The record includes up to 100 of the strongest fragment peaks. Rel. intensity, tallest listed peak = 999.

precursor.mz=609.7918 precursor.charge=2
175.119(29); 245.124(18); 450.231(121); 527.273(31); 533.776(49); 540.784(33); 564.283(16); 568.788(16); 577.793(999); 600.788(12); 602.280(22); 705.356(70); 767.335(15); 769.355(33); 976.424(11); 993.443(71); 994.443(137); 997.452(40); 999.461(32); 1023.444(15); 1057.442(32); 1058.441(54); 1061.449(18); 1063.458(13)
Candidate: (+304.21)-M(+15.99)MADSTSR
Reliability: fair
Neutral mass: 1217.569 Da
Labelled peaks: y1 at 175.119 | y4 at 450.231 | y7 at 767.335 | b4 at 769.355 | y2-NH3 at 245.124 | b4-CH4SO at 705.356 | precursor-CH4SO++ at 577.793 | precursor-H2O++ at 600.788

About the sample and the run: The sample under study is from Mus musculus. Streptavidin bead enrichment of biotinylated proteins, on-bead trypsin digestion, TMTpro labelling, pooling, high-pH reversed-phase fractionation (6 or 12 fractions); nanoLC on Accucore C18 with FAIMS on Orbitrap Exploris 480 or Ascend, HCD MS2. Sample conditions: extract: streptavidin-enriched biotinylated proteins; fraction: fraction 5. The enzyme used for digestion was trypsin. The fragments were produced by HCD.